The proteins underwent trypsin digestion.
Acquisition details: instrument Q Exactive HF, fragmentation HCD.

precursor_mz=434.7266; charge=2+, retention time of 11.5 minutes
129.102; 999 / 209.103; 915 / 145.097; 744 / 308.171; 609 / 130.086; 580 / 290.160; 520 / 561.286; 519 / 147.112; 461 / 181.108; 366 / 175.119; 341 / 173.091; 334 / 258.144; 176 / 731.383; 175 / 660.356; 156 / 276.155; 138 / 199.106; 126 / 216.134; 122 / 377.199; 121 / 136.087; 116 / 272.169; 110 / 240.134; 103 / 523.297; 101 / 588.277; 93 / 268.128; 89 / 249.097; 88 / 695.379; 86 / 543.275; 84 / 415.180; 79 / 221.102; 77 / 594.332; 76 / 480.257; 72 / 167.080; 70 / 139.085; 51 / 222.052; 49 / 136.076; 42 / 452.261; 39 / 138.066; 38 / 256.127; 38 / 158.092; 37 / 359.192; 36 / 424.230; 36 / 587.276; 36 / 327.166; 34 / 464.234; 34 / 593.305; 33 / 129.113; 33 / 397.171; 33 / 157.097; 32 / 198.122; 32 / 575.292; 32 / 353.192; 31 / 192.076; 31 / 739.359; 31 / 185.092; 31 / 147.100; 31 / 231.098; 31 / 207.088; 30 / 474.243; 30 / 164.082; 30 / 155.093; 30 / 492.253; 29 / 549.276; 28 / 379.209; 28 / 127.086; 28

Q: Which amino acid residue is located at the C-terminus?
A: Lysine (K)

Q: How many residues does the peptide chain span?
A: It has 8 residues.

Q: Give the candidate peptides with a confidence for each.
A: HAVPSTEK
Confidence in the match: 0.99

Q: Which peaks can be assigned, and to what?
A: 147.112 = y1, 276.155 = y2, 377.199 = y3, 464.234 = y4, 561.286 = y5, 660.356 = y6, 731.383 = y7, 209.103 = b2, 308.171 = b3, 492.253 = b5, 593.305 = b6, 129.102 = y1-H2O, 130.086 = y1-NH3, 258.144 = y2-H2O, 359.192 = y3-H2O, 543.275 = y5-H2O, 290.160 = b3-H2O, 474.243 = b5-H2O, 575.292 = b6-H2O, 181.108 = a2, 157.097 = PS-CO internal, 167.080 = PS-H2O internal, 185.092 = PS internal, 231.098 = TE internal, 415.180 = PSTE internal

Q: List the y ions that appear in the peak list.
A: y1, y2, y3, y4, y5, y6 and y7.

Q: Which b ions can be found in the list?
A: b2, b3, b5 and b6.

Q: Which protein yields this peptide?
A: Rho GTPase-activating protein 26 (Arhgap26, Q6ZQ82), residues 605 to 612.

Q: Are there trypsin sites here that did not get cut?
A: The peptide contains none.